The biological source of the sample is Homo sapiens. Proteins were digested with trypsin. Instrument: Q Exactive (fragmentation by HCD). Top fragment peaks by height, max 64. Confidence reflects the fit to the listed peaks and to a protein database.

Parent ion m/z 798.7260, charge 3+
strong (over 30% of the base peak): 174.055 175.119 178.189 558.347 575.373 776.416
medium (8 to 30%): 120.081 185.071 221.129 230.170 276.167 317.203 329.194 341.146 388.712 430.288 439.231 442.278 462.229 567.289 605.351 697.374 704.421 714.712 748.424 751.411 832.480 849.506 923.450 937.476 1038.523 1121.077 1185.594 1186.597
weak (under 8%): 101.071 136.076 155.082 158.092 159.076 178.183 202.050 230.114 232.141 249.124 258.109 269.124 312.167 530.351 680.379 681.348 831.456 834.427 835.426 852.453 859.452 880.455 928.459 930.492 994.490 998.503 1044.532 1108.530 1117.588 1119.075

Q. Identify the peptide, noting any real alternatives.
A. (+229.16)-SLQW(+31.99)M(+15.99)AGGTFTGEALQYTR (0.90)

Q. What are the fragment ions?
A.
- 101.071: Q immonium
- 120.081: F immonium
- 136.076: Y immonium
- 158.092: y1-NH3
- 175.119: y1
- 230.170: tag ion
- 258.109: int GEA
- 276.167: y2
- 317.203: b1
- 430.288: b2
- 439.231: y3
- 530.351: a3
- 558.347: b3
- 567.289: y4
- 680.379: y5
- 748.424: a4
- 751.411: y6
- 776.416: b4
- 859.452: b5-CH4SO
- 880.455: y7
- 923.450: b5
- 930.492: b6-CH4SO
- 937.476: y8
- 994.490: b6
- 1038.523: y9
- 1044.532: b8-CH4SO
- 1108.530: b8
- 1185.594: y10
- 1186.597: y10 isotope

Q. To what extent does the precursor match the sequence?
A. Error +1.6 ppm vs. calculated m/z 798.7248.

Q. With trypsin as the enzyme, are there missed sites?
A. There are none.